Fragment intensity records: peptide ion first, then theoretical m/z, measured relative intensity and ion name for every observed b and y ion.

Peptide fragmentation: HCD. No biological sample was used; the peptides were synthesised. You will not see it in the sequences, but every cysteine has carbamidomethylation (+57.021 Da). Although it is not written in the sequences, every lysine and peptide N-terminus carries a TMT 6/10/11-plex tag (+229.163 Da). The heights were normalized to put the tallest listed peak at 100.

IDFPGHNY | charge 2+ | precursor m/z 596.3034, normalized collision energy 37
182.081 3 y1
296.124 3 y2
343.254 5 b1
433.183 3 y3
448.745 9 b6++
458.281 45 b2
505.766 7 b7++
587.257 3 y5
605.350 40 b3
702.402 10 b4
734.326 1 y6
759.424 100 b5
896.483 3 b6

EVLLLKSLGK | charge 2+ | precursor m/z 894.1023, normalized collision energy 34
359.213 79 b1
376.276 53 y1
433.297 78 y2
458.281 74 b2
495.839 15 y5++
546.381 36 y3
552.381 27 y6++
571.365 96 b3
577.899 20 b6++
608.923 26 y7++
621.415 24 b7++
633.413 100 y4
665.465 23 y8++
677.957 19 b8++
684.449 92 b4
706.468 18 b9++
715.000 71 y9++
797.533 48 b5
990.671 67 y5
1103.755 52 y6
1154.791 29 b6
1216.839 36 y7
1241.823 12 b7
1329.923 17 y8
1354.907 16 b8
1411.929 11 b9
1428.992 13 y9

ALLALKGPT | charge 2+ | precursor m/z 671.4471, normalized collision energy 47
217.118 7 y2
274.140 1 y3
301.207 88 b1
414.291 97 b2
527.375 96 b3
534.881 7 b6++
563.392 3 b7++
598.413 100 b4
631.398 21 y4
711.497 22 b5
744.482 13 y5
815.519 10 y6
928.603 5 y7
1041.687 2 y8

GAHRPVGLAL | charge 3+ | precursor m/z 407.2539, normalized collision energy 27
132.102 58 y1
203.139 23 y2
326.198 5 b4++
358.229 2 b2
363.237 1 y7++
424.259 2 b6++
452.769 51 b7++
509.311 100 b8++
544.830 79 b9++